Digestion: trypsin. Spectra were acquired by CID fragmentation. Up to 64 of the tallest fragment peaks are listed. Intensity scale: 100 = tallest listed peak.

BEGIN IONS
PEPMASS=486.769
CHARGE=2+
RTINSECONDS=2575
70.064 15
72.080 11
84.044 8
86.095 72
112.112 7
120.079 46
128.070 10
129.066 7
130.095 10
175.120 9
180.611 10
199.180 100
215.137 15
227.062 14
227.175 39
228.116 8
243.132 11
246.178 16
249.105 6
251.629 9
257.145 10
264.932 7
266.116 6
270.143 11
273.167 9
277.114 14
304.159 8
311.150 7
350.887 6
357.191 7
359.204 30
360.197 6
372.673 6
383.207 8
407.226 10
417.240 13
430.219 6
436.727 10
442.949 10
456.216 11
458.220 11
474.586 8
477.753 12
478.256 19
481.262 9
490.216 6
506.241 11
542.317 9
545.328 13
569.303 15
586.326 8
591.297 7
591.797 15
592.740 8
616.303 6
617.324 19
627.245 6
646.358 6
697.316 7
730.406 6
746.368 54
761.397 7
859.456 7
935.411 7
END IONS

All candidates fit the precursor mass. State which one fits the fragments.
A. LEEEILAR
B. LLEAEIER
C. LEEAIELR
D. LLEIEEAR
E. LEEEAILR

Answer: B

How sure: very likely
Fragment ions:
m/z 84.044: imm E-H2O
m/z 86.095: imm L/I
m/z 175.120: y1
m/z 199.180: a2
m/z 227.175: b2
m/z 304.159: y2
m/z 417.240: y3
m/z 478.256: parent-NH3^2
m/z 617.324: y5
m/z 746.368: y6
m/z 859.456: y7
Likely interfering peptide: RPDSLQDTVAEVK/3 at m/z 486.59, with b4 456.216, y5 545.328, b5 569.303, y7 761.397